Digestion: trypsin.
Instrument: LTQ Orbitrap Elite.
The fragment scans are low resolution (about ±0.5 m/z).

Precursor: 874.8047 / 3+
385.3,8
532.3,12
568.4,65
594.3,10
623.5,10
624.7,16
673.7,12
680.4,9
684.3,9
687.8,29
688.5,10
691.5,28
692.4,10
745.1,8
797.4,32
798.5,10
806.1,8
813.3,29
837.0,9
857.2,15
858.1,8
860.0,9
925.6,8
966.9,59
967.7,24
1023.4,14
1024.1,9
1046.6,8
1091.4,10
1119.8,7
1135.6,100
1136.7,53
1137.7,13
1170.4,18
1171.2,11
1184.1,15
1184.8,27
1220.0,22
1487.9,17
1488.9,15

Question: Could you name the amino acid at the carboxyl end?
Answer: R, arginine.

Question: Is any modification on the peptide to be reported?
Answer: Yes. Present: a heavy SILAC label on K6 and a heavy SILAC label on R24.

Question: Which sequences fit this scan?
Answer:
* IAAGEK[Label:13C(6)15N(2)]IPLSQEEIPLQGHAFEAR[Label:13C(6)15N(4)] | secure, 99%

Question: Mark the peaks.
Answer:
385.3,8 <y3>
532.3,12 <y4>
568.4,65 <y10²⁺>
594.3,10 <?>
623.5,10 <b12²⁺>
624.7,16 <?>
673.7,12 <?>
680.4,9 <y12-H2O²⁺>
684.3,9 <?>
687.8,29 <b13²⁺>
688.5,10 <?>
691.5,28 <b7>
692.4,10 <b7+i>
745.1,8 <?>
797.4,32 <y7>
798.5,10 <y7+i>
806.1,8 <?>
813.3,29 <?>
837.0,9 <?>
857.2,15 <?>
858.1,8 <?>
860.0,9 <?>
925.6,8 <y8>
966.9,59 <y17²⁺>
967.7,24 <?>
1023.4,14 <y18²⁺>
1024.1,9 <?>
1046.6,8 <b20²⁺>
1091.4,10 <y19²⁺>
1119.8,7 <b21²⁺>
1135.6,100 <y10>
1136.7,53 <y10+i>
1137.7,13 <?>
1170.4,18 <?>
1171.2,11 <?>
1184.1,15 <y21²⁺ or b22²⁺>
1184.8,27 <?>
1220.0,22 <y22²⁺ or b23²⁺>
1487.9,17 <b14>
1488.9,15 <b14+i>

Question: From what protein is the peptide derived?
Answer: Methylcrotonoyl-CoA carboxylase subunit alpha, mitochondrial (Mccc1, Q99MR8), residues 358 to 381.

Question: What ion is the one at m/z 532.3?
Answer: The peak at m/z 532.3 is y4: the last 4 residues (FEAR), charge 1+.

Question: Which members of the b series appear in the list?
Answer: b7, b12, b13, b14, b20 and b21.

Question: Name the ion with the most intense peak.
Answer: At m/z 1135.6: y10, corresponding to the last 10 residues (PLQGHAFEAR), charge 1+.